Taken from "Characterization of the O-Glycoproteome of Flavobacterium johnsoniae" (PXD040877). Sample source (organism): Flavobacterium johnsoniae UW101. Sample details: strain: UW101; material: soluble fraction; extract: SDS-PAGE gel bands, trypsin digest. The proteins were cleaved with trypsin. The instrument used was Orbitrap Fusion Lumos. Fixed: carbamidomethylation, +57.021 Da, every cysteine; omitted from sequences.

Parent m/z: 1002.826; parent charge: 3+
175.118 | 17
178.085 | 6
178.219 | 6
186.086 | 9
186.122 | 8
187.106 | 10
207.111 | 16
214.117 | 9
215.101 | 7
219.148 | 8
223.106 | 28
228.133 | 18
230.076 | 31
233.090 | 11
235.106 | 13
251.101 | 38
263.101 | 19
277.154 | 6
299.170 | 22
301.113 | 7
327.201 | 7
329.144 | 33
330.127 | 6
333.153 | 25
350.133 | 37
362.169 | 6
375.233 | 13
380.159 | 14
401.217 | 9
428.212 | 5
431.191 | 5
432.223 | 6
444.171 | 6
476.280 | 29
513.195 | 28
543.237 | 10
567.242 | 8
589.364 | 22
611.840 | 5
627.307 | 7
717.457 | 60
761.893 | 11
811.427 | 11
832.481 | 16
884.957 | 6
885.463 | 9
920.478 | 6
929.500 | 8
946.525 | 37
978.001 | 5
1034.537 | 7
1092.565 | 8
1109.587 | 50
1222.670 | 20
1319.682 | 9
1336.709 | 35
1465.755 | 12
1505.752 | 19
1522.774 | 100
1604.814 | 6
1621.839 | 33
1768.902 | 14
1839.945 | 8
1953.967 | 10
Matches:
1) YSFDVDNVINAFVGENLYNDKLTSLR [99%]
Calculated mass: 3005.4771 Da
Matched intensity: 92%
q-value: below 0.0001
Protein's organism: Flavobacterium johnsoniae
Precursor neutral mass: 3005.456 Da
Residues whose order the peaks leave open: Y1-S2, F3-D4, V5-N10, S24-L25
Peaks accounted for: 175.118: y1, 186.086: NA internal, 186.122: NV-CO internal, 187.106: DV-CO internal, 207.111: SF-CO internal, 214.117: NV internal, 215.101: DV internal, 223.106: a2, 228.133: IN internal, 230.076: DN internal, 233.090: b2-H2O, 235.106: SF internal, 251.101: b2, 263.101: FD internal, 277.154: LY internal, 299.170: INA internal, 301.113: GEN internal, 327.201: NVI internal, 329.144: VDN internal, 330.127: DVD internal, 333.153: NAF internal, 350.133: SFD internal, 362.169: FDV internal, 375.233: y3, 380.159: b3-H2O, 428.212: VDNV internal, 432.223: NAFV internal, 444.171: DVDN internal, 476.280: y4, 513.195: b4, 589.364: y5, 611.840: y10++, 717.457: y6, 761.893: y13++, 811.427: y14++, 832.481: y7, 884.957: y15++, 885.463: y15++ isotope, 920.478: y16++, 929.500: y8-NH3, 946.525: y8, 1092.565: y9-NH3, 1109.587: y9, 1222.670: y10, 1319.682: y11-NH3, 1336.709: y11, 1465.755: y12, 1505.752: y13-NH3, 1522.774: y13, 1604.814: y14-NH3, 1621.839: y14, 1768.902: y15, 1839.945: y16